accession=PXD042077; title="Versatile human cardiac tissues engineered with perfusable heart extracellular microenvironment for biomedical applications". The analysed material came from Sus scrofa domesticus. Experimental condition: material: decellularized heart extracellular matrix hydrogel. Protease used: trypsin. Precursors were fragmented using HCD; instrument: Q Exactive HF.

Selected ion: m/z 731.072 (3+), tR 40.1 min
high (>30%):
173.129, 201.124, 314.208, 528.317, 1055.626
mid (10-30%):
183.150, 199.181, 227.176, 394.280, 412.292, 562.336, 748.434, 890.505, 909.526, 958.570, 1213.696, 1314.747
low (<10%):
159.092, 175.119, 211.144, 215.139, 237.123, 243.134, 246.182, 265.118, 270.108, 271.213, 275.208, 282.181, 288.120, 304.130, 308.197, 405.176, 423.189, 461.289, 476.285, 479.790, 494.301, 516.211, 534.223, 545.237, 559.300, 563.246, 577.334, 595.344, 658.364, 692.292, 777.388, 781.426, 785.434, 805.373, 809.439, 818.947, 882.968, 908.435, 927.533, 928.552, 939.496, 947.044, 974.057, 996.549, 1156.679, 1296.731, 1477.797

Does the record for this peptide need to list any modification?
No reportable modification.

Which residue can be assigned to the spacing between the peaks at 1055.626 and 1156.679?
Difference 101.053, in line with threonine (T) (residue mass 101.048).

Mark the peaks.
- 275.208: y2 +KK
- 461.289: y3 +W
- 562.336: y4 +T
- 748.434: y6 +SV
- 958.570: y8 +PI
- 479.790: y8(2+)
- 1055.626: y9 +P
- 528.317: y9(2+)
- 1156.679: y10 +T
- 1213.696: y11 +G
- 1314.747: y12 +T
- 1477.797: y13 +Y
- 882.968: y16(2+) +EGT
- 939.496: y17(2+) +L
- 201.124: b2 +SL
- 314.208: b3 +I
- 1296.731: y12-H2O
- 781.426: y14-NH3(2+)
- 809.439: y15-H2O(2+)
- 595.344: b6-H2O
- 173.129: a2
- 183.150: int. PI-CO
- 199.181: int. LI-CO
- 211.144: int. PI
- 215.139: int. LE-CO
- 227.176: int. LI
- 237.123: int. TY-CO
- 243.134: int. LE
- 265.118: int. TY
- 270.108: int. EGT-H2O
- 288.120: int. EGT
- 308.197: int. PPI
- 423.189: int. GTYT
- 494.301: int. PPISV
- 159.092: W immonium

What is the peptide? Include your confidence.
1) SLILEGTYTGTPPISVTWKK (confident)